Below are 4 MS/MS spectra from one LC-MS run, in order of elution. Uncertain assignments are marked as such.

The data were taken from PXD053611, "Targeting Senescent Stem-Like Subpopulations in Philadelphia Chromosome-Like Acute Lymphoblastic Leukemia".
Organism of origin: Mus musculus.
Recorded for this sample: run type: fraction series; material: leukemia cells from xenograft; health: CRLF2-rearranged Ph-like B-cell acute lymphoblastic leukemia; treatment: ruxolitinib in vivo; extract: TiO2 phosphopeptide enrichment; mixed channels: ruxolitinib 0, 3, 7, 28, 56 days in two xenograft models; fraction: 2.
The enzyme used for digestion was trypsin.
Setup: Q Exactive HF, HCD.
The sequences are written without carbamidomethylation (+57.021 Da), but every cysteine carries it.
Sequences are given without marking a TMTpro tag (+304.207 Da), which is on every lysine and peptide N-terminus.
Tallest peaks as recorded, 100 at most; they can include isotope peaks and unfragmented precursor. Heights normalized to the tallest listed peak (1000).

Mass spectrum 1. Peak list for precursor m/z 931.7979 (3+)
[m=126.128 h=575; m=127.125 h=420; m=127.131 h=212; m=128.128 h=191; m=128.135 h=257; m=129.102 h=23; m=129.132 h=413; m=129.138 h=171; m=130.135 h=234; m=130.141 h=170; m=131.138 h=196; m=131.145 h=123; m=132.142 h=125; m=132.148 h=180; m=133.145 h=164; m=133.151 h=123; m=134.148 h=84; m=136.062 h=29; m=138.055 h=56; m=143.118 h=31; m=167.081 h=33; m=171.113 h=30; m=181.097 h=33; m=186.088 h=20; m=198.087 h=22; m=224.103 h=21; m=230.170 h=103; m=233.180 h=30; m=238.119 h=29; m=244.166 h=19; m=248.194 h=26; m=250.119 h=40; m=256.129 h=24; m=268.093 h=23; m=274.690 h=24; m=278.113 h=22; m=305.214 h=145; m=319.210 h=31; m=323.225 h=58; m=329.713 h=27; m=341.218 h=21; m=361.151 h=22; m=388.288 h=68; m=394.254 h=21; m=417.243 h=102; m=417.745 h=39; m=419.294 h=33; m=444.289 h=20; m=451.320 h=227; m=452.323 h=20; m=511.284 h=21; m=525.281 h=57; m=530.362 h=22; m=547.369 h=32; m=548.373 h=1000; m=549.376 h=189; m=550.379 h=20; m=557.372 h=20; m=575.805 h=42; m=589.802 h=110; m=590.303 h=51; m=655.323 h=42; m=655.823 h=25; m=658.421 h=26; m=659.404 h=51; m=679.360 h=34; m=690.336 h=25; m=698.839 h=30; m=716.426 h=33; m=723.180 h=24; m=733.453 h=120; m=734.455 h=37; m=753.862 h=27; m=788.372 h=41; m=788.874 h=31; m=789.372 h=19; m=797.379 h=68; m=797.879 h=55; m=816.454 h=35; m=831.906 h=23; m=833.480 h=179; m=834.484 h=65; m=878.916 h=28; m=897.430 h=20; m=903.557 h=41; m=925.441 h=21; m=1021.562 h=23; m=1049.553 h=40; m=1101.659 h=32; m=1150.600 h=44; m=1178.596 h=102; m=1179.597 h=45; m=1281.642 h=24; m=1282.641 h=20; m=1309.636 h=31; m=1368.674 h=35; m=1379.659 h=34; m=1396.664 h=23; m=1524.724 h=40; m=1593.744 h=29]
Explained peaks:
- 126.128: tag reporter
- 127.125: tag reporter
- 127.131: tag reporter
- 128.128: tag reporter
- 128.135: tag reporter
- 129.132: tag reporter
- 129.138: tag reporter
- 130.135: tag reporter
- 130.141: tag reporter
- 131.138: tag reporter
- 131.145: tag reporter
- 132.142: tag reporter
- 132.148: tag reporter
- 133.145: tag reporter
- 133.151: tag reporter
- 134.148: tag reporter
- 143.118: internal-GL-CO
- 171.113: internal-GL
- 186.088: internal-GQ
- 238.119: internal-PTG-H2O
- 256.129: internal-PTG
- 274.690: y2^2
- 305.214: cleaved tag
- 417.243: b5^2
- 417.745: b5^2 iso1
- 451.320: y1
- 452.323: y1 iso1
- 525.281: b7^2
- 530.362: y2-H2O
- 548.373: y2
- 549.376: y2 iso1
- 550.379: y2 iso2
- 557.372: b2-NH3
- 589.802: b8^2
- 590.303: b8^2 iso1
- 655.323: b9^2
- 655.823: b9^2 iso1
- 658.421: y3-H2O
- 659.404: y3-NH3
- 698.839: b10^2
- 716.426: y4-NH3
- 733.453: y4
- 734.455: y4 iso1
- 753.862: b11-H2O^2
- 797.379: b12-H3PO4^2
- 797.879: b12-H3PO4^2 iso1
- 816.454: b5-NH3
- 833.480: b5
- 834.484: b5 iso1
- 903.557: y6
- 1021.562: a7
- 1049.553: b7
- 1101.659: y8
- 1150.600: a8
- 1178.596: b8
- 1179.597: b8 iso1
- 1281.642: a9
- 1282.641: a9 iso1
- 1309.636: b9
- 1368.674: a10
- 1396.664: b10
- 1524.724: b11
- 1593.744: b12-H3PO4
Call: RLSGDSEEMSQS[Phospho]PTGLGQPK isolated at M+1, 0.95

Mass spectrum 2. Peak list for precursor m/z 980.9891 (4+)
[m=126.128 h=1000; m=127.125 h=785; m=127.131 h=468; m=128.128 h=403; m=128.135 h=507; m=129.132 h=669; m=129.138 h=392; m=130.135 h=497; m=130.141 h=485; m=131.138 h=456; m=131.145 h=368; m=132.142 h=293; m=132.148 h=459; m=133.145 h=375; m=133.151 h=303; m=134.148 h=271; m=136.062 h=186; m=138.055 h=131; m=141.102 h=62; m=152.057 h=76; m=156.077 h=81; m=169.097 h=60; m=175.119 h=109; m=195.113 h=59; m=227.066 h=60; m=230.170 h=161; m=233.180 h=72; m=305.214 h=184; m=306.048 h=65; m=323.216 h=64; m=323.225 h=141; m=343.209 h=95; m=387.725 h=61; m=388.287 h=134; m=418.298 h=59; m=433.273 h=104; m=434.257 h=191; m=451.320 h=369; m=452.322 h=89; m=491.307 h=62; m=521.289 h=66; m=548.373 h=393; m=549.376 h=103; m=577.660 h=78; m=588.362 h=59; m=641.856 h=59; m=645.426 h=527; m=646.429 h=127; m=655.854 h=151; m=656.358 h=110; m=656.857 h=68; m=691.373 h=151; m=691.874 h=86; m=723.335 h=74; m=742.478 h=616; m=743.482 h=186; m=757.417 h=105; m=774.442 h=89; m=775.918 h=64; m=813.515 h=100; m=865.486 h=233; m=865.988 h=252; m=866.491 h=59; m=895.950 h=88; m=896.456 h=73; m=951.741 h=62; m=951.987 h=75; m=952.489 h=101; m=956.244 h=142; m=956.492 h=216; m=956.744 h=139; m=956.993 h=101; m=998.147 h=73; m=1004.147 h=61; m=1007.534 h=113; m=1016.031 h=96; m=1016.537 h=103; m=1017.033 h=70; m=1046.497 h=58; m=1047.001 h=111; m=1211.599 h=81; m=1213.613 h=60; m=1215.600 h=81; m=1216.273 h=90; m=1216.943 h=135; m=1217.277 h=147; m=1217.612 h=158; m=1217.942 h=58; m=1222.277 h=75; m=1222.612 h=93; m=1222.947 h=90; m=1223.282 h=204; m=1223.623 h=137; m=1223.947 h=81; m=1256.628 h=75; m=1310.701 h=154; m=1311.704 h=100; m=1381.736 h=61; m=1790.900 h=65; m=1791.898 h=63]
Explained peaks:
- 126.128: tag reporter
- 127.125: tag reporter
- 127.131: tag reporter
- 128.128: tag reporter
- 128.135: tag reporter
- 129.132: tag reporter
- 129.138: tag reporter
- 130.135: tag reporter
- 130.141: tag reporter
- 131.138: tag reporter
- 131.145: tag reporter
- 132.142: tag reporter
- 132.148: tag reporter
- 133.145: tag reporter
- 133.151: tag reporter
- 134.148: tag reporter
- 141.102: internal-PA-CO
- 169.097: internal-PA
- 195.113: internal-PP
- 305.214: cleaved tag
- 323.216: y3^2
- 387.725: b4^2
- 434.257: b1
- 451.320: y1
- 452.322: y1 iso1
- 521.289: b2
- 548.373: y2
- 549.376: y2 iso1
- 645.426: y3
- 646.429: y3 iso1
- 655.854: b10^2
- 656.358: b10^2 iso1
- 656.857: b10^2 iso2
- 691.373: b11^2
- 691.874: b11^2 iso1
- 742.478: y4
- 743.482: y4 iso1
- 757.417: b4-NH3
- 774.442: b4
- 813.515: y5
- 865.486: y13^2
- 865.988: y13^2 iso1
- 866.491: y13^2 iso2
- 895.950: b16-H3PO4^2
- 896.456: b16-H3PO4^2 iso1
- 1016.031: y16^2
- 1016.537: y16^2 iso1
- 1017.033: y16^2 iso2
- 1046.497: b19-H3PO4^2
- 1047.001: b19-H3PO4^2 iso1
- 1310.701: b10
- 1311.704: b10 iso1
- 1381.736: b11
- 1790.900: b16-H3PO4
- 1791.898: b16-H3PO4 iso1
Call: ESPRPPAAAEAPAGS[Phospho]DGEDGGRRDFVEAPPPK isolated at M+2, 0.90

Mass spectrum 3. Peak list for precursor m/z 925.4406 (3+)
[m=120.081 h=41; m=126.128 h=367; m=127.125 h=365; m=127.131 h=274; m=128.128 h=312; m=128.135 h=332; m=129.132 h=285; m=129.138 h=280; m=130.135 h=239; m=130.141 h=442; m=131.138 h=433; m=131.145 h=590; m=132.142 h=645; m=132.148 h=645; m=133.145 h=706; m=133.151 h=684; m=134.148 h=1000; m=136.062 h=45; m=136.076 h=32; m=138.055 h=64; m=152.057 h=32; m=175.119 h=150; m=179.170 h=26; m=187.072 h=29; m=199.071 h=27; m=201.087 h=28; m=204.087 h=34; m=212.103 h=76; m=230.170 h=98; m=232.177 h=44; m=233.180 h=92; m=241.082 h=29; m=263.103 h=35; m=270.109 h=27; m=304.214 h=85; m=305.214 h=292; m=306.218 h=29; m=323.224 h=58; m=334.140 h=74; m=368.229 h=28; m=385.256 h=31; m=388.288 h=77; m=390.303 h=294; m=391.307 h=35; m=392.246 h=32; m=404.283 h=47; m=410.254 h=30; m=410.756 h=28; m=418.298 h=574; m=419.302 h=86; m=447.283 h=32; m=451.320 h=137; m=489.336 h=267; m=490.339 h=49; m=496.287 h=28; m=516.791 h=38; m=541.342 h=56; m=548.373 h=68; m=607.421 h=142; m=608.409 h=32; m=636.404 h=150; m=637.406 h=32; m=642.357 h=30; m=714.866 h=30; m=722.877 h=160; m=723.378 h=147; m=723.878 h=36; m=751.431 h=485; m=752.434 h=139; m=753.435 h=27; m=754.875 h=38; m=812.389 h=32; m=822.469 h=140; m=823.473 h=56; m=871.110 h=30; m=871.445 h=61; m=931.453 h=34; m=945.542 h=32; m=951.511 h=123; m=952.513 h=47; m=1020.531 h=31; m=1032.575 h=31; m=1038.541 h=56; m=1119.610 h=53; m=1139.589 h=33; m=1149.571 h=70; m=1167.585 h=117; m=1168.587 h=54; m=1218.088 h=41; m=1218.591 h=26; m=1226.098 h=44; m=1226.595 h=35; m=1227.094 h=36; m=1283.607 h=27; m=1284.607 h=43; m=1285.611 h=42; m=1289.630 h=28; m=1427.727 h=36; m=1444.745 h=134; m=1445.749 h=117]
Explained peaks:
- 120.081: immonium F
- 126.128: tag reporter
- 127.125: tag reporter
- 127.131: tag reporter
- 128.128: tag reporter
- 128.135: tag reporter
- 129.132: tag reporter
- 129.138: tag reporter
- 130.135: tag reporter
- 130.141: tag reporter
- 131.138: tag reporter
- 131.145: tag reporter
- 132.142: tag reporter
- 132.148: tag reporter
- 133.145: tag reporter
- 133.151: tag reporter
- 134.148: tag reporter
- 175.119: y1
- 187.072: internal-DA
- 201.087: internal-AE
- 212.103: internal-PN
- 263.103: internal-FD
- 304.214: y2^2
- 305.214: cleaved tag
- 306.218: cleaved tag iso1
- 334.140: internal-AFD
- 390.303: a1
- 391.307: a1 iso1
- 418.298: b1
- 419.302: b1 iso1
- 489.336: b2
- 490.339: b2 iso1
- 607.421: y2
- 608.409: a3
- 636.404: b3
- 637.406: b3 iso1
- 751.431: b4
- 752.434: b4 iso1
- 753.435: b4 iso2
- 754.875: y11-H3PO4^2
- 822.469: b5
- 823.473: b5 iso1
- 951.511: b6
- 952.513: b6 iso1
- 1020.531: b7-H2O
- 1038.541: b7
- 1139.589: a8
- 1149.571: b8-H2O
- 1167.585: b8
- 1168.587: b8 iso1
Call: IAFDAESEPNNSSGS[Phospho]M[Oxidation]EKR isolated at M+1, 0.45; else IAFDAESEPNNSS[Phospho]GSM[Oxidation]EKR isolated at M+1, 0.40; else IAFDAESEPNNS[Phospho]SGSM[Oxidation]EKR isolated at M+1, 0.10
The site of the modification is ambiguous.

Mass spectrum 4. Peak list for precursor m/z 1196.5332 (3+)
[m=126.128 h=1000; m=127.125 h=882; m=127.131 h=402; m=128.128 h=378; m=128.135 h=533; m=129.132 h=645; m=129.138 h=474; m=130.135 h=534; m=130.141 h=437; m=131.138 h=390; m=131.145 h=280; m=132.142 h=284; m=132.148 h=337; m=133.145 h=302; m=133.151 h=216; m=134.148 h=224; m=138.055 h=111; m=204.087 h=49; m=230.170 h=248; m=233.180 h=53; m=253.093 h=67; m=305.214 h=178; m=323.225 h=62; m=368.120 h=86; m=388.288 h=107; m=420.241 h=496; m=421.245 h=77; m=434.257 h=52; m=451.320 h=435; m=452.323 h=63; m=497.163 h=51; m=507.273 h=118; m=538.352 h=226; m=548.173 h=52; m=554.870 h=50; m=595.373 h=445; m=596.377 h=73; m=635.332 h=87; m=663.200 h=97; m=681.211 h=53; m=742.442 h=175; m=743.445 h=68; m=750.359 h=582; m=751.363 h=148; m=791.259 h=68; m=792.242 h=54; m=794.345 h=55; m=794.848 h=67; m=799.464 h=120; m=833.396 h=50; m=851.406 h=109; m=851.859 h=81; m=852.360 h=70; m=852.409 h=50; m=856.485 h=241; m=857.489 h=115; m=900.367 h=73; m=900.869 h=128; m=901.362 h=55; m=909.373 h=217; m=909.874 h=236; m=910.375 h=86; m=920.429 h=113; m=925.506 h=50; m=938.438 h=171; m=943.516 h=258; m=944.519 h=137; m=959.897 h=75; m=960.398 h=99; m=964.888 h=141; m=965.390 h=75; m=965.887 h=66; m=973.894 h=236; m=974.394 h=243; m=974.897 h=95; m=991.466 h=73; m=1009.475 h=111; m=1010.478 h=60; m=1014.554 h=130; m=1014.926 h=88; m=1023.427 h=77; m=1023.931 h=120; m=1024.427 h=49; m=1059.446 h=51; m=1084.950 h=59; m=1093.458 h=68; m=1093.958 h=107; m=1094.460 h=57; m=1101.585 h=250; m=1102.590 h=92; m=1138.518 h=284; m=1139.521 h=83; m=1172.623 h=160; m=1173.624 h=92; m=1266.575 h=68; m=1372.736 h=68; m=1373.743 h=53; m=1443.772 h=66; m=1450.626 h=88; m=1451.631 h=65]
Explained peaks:
- 126.128: tag reporter
- 127.125: tag reporter
- 127.131: tag reporter
- 128.128: tag reporter
- 128.135: tag reporter
- 129.132: tag reporter
- 129.138: tag reporter
- 130.135: tag reporter
- 130.141: tag reporter
- 131.138: tag reporter
- 131.145: tag reporter
- 132.142: tag reporter
- 132.148: tag reporter
- 133.145: tag reporter
- 133.151: tag reporter
- 134.148: tag reporter
- 253.093: internal-DH
- 305.214: cleaved tag
- 368.120: internal-DHD
- 420.241: b1
- 421.245: b1 iso1
- 451.320: y1
- 452.323: y1 iso1
- 497.163: internal-HDDE
- 507.273: b2
- 538.352: y2
- 595.373: y3
- 596.377: y3 iso1
- 635.332: b3
- 742.442: y4
- 743.445: y4 iso1
- 750.359: b4
- 751.363: b4 iso1
- 794.345: b12-H3PO4^2
- 794.848: b12-H3PO4^2 iso1
- 799.464: y5
- 833.396: b5-H2O
- 851.406: b5
- 851.859: b13-H3PO4^2
- 852.360: b13-H3PO4^2 iso1
- 852.409: b5 iso1
- 856.485: y6
- 857.489: y6 iso1
- 909.373: b14-H3PO4^2
- 909.874: b14-H3PO4^2 iso1
- 910.375: b14-H3PO4^2 iso2
- 920.429: b6-H2O
- 925.506: y7-H2O
- 938.438: b6
- 943.516: y7
- 944.519: y7 iso1
- 973.894: b15-H3PO4^2
- 974.394: b15-H3PO4^2 iso1
- 974.897: b15-H3PO4^2 iso2
- 991.466: b7-H2O
- 1009.475: b7
- 1010.478: b7 iso1
- 1014.554: y8
- 1023.427: b16-H3PO4^2
- 1023.931: b16-H3PO4^2 iso1
- 1024.427: b16-H3PO4^2 iso2
- 1101.585: y9
- 1102.590: y9 iso1
- 1138.518: b8
- 1139.521: b8 iso1
- 1172.623: y10
- 1173.624: y10 iso1
- 1266.575: b9
- 1372.736: y12
- 1373.743: y12 iso1
- 1443.772: y13
- 1450.626: b11-H3PO4
- 1451.631: b11-H3PO4 iso1
Call: DSQDTSAEQS[Phospho]DHDDEVASLASASGGFGSK isolated at M+1, 0.99